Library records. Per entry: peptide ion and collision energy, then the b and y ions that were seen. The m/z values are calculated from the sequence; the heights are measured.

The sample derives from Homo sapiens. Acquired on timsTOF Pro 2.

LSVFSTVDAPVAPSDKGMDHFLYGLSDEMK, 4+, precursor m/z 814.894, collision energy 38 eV
300.192 47 b(3)
390.184 11 y(7)++
407.196 21 y(3)
447.260 29 b(4)
522.223 29 y(4)
534.292 37 b(5)
609.255 30 y(5)
670.321 63 y(11)++
722.339 16 y(6)
779.360 49 y(7)
821.866 44 y(14)++
849.435 37 b(8)
901.953 38 b(18)++
920.472 30 b(9)
942.424 27 y(8)
943.427 22 y(16)++
986.943 42 y(17)++
1035.469 37 y(18)++
1055.508 12 y(9)
1070.988 31 y(19)++
1116.594 15 b(11)
1120.522 45 y(20)++
1169.048 100 y(21)++
1202.576 15 y(10)
1204.567 60 y(22)++
1262.080 21 y(23)++
1362.138 38 y(25)++

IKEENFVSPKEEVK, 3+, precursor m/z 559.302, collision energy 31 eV
365.211 27 y(6)++
371.229 23 b(3)
375.224 35 y(3)
458.261 29 y(8)++
504.266 46 y(4)
588.817 100 y(10)++
614.314 40 b(5)
632.361 51 y(5)
651.340 46 b(11)++
653.338 41 y(11)++
715.862 57 b(12)++
717.859 50 y(12)++
729.414 39 y(6)
761.383 52 b(6)
765.396 47 b(13)++
781.907 63 y(13)++
816.446 84 y(7)
915.515 48 y(8)
947.483 27 b(8)
1062.583 23 y(9)
1176.626 25 y(10)

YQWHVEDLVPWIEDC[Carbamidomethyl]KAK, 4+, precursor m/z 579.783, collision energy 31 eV
218.150 67 y(2)
292.129 31 b(2)
346.245 25 y(3)
432.218 69 y(7)++
479.706 61 b(7)++
506.276 40 y(4)
525.258 43 y(8)++
536.248 43 b(8)++
573.784 100 y(9)++
615.267 47 b(4)
621.302 59 y(5)
714.336 23 b(5)
727.349 39 b(11)++
737.374 22 y(12)++
750.345 78 y(6)
843.378 28 b(6)
851.429 48 y(14)++
863.429 28 y(7)
919.959 28 y(15)++
958.405 37 b(7)
1049.508 52 y(8)
1071.489 43 b(8)
1146.561 39 y(9)
1170.558 42 b(9)
1245.630 5 y(10)

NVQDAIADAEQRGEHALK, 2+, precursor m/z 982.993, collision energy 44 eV
457.204 76 b(4)
528.241 100 b(5)
641.325 83 b(6)
938.517 62 y(8)
1138.596 57 y(10)
1324.660 45 y(12)

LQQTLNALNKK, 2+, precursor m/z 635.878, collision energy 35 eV
242.150 53 b(2)
275.208 25 y(2)
389.251 34 y(3)
471.256 45 b(4)
502.335 32 y(4)
573.372 81 y(5)
584.340 44 b(5)
687.415 53 y(6)
769.420 23 b(7)
800.499 41 y(7)
901.547 100 y(8)
1029.605 98 y(9)

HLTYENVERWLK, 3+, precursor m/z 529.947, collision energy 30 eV
251.150 25 b(2)
260.197 22 y(2)
352.198 44 b(3)
415.748 39 y(6)++
446.276 73 y(3)
515.261 72 b(4)
537.291 33 y(8)++
571.783 100 b(9)++
602.377 28 y(4)
618.822 37 y(9)++
644.304 58 b(5)
664.823 57 b(10)++
669.346 63 y(10)++
721.365 35 b(11)++
725.888 61 y(11)++
731.420 40 y(5)
758.347 32 b(6)
830.488 25 y(6)
857.415 30 b(7)
944.531 45 y(7)
1073.574 14 y(8)
1142.559 16 b(9)

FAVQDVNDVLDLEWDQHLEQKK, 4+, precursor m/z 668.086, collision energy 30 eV
219.113 21 b(2)
275.208 47 y(2)
318.181 41 b(3)
446.240 45 b(4)
455.759 24 y(7)++
513.272 22 y(8)++
532.309 14 y(4)
561.267 19 b(5)
606.312 32 y(9)++
645.393 12 y(5)
660.335 43 b(6)
670.833 46 y(10)++
727.375 28 y(11)++
774.378 16 b(7)
782.452 23 y(6)
784.889 45 y(12)++
841.431 47 y(13)++
889.405 100 b(8)
890.965 29 y(14)++
910.510 28 y(7)
948.479 15 y(15)++
988.473 26 b(9)
1005.500 24 y(16)++
1025.537 17 y(8)
1055.034 14 y(17)++
1101.557 23 b(10)
1211.617 18 y(9)
1216.584 11 b(11)

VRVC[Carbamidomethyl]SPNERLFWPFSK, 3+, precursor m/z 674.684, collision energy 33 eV
258.142 6 b(4)++
478.266 97 y(4)
602.308 77 b(5)
662.346 64 y(10)++
664.345 59 y(5)
679.854 100 b(11)++
772.893 94 b(12)++
811.414 45 y(6)
813.404 43 b(7)
834.404 52 y(13)++
938.470 64 b(15)++
942.446 38 b(8)

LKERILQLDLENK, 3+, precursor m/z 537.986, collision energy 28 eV
390.198 74 y(3)
441.282 100 b(7)++
618.309 31 y(5)
640.414 33 b(5)
685.886 85 y(11)++
731.393 26 y(6)
749.933 78 y(12)++
753.498 52 b(6)
859.452 65 y(7)
881.557 28 b(7)
972.536 52 y(8)
1109.668 37 b(9)

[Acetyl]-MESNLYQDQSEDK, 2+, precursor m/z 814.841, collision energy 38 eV
262.140 41 y(2)
303.101 86 b(2)
390.133 68 b(3)
391.182 51 y(3)
478.214 49 y(4)
504.176 12 b(4)
606.273 22 y(5)
617.260 44 b(5)
721.300 47 y(6)
780.323 49 b(6)
849.358 100 y(7)
1012.422 61 y(8)
1023.409 32 b(8)
1125.506 69 y(9)
1238.499 29 b(10)
1239.549 7 y(10)
1326.581 11 y(11)
1455.623 8 y(12)

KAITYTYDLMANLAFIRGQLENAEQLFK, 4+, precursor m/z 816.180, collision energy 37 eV
478.740 27 b(8)++
735.404 64 y(6)
749.884 100 b(13)++
846.957 58 y(14)++
882.476 69 y(15)++
956.472 51 b(8)
996.039 42 y(17)++
1031.558 64 y(18)++
1069.556 56 b(9)
1264.154 34 b(22)++

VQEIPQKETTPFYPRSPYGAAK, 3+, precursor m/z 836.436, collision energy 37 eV
357.177 62 b(3)
470.261 41 b(4)
567.314 51 b(5)
778.399 48 y(14)++
781.398 79 b(13)++
829.925 48 b(14)++
842.920 100 y(15)++
946.510 33 y(9)
970.997 70 y(17)++
1019.523 79 y(18)++
1140.587 41 y(20)++
1145.579 43 b(20)++
1181.097 42 b(21)++
1353.695 43 y(12)
1555.790 20 y(14)